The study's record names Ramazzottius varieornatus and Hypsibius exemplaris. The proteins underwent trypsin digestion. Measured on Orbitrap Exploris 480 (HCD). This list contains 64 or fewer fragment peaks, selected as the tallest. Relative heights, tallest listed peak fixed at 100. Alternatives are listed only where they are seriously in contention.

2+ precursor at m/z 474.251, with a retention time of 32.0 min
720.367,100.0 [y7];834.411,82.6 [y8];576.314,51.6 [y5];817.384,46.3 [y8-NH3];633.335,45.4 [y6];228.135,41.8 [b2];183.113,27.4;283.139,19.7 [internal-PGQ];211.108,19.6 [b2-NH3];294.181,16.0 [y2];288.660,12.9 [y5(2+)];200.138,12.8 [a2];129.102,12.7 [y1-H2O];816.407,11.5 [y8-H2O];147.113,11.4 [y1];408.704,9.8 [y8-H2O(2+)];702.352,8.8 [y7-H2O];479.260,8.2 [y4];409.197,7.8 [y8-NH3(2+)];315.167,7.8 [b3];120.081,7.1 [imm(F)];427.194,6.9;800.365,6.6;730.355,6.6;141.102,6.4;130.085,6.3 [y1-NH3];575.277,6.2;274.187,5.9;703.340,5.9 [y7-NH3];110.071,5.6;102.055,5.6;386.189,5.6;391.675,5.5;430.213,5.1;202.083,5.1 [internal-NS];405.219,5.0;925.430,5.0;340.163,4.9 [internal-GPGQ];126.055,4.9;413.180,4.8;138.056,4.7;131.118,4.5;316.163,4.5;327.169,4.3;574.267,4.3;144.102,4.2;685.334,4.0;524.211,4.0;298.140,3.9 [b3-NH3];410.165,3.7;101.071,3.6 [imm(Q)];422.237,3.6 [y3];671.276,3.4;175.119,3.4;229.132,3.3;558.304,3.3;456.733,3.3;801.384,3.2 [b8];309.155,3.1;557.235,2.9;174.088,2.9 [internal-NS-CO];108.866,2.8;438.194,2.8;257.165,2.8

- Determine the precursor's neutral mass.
  The m/z less the proton mass (1.00728), all multiplied by 2, is 946.487 Da.

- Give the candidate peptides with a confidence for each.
  - INSGPGQFK (firm)

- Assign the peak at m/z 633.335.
  That's y6 at m/z 633.335, in other words the last 6 residues (GPGQFK), charge 1+.

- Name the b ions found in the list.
  b2, b3 and b8.